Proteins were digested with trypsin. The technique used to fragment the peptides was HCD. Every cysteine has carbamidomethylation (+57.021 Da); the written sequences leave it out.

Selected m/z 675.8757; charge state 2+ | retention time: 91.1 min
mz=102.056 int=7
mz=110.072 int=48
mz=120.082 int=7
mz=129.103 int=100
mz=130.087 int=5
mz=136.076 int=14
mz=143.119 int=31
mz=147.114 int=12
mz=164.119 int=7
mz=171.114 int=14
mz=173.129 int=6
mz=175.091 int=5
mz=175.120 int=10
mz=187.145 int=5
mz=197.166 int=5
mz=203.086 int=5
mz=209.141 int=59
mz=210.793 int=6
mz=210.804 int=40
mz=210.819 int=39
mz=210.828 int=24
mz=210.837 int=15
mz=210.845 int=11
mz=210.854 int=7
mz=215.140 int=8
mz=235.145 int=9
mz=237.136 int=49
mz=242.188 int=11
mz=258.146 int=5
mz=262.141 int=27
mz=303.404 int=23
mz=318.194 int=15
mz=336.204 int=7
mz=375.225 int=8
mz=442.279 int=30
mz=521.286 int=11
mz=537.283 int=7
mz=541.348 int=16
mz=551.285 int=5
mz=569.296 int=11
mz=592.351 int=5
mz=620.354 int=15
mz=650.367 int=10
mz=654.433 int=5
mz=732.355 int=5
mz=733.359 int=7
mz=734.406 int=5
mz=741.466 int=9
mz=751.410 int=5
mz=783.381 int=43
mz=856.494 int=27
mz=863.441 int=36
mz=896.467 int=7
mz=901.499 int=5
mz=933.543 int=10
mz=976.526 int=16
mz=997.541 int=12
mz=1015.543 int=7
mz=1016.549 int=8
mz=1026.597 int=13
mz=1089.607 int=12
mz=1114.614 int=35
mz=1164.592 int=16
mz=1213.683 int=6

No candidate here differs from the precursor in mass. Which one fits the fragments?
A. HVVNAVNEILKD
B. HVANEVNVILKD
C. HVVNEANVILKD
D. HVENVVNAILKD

Best fit: A
b and y ion matches: 13 for A, 8 for B, 11 for C and 8 for D.

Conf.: secure
Labelled peaks:
262.141  y2
375.225  y3
901.499  y8
1015.543  y9
1114.614  y10
1213.683  y11
237.136  b2
336.204  b3
521.286  b5
620.354  b6
863.441  b8
976.526  b9
1089.607  b10
997.541  y9-H2O
318.194  b3-H2O
209.141  a2
102.056  imm(E)
110.072  imm(H)
1016.549  y9 M+1